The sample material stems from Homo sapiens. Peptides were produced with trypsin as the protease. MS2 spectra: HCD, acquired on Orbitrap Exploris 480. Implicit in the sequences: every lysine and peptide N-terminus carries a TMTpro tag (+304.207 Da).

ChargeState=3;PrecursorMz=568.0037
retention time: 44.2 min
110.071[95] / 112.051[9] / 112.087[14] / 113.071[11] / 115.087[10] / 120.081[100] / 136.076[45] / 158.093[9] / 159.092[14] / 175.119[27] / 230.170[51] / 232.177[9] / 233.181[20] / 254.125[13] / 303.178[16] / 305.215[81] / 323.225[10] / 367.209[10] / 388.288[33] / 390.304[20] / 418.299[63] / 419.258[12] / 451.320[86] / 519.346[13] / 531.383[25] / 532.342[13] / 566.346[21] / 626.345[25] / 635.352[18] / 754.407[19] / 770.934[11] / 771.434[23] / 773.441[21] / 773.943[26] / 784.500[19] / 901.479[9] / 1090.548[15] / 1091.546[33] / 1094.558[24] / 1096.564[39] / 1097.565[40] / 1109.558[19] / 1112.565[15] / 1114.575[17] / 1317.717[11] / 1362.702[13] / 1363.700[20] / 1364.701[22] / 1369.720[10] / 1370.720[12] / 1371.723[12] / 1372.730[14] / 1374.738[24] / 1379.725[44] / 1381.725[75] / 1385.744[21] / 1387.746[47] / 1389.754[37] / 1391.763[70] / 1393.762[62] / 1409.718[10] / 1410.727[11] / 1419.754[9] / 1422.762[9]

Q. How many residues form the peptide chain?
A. 9 residues long.

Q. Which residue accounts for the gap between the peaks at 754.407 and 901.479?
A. The gap equals 147.072 and corresponds to phenylalanine (F), which has a residue mass of 147.068.

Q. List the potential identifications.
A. LLNRFGMDK - very strong, 99%

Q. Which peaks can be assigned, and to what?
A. immonium R-NH3 = 112.087, immonium F = 120.081, cleaved tag = 305.215, a1 = 390.304, b1 = 418.299, y1 = 451.320, b2 = 531.383, y2 = 566.346, b8^2+ = 626.345, y4 = 754.407, b4-NH3 = 784.500, y5 = 901.479

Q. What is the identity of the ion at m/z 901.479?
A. The ion y5 gives the peak at m/z 901.479; it corresponds to the last 5 residues (FGMDK), charge 1+.

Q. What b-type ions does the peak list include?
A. b1, b2 and b8.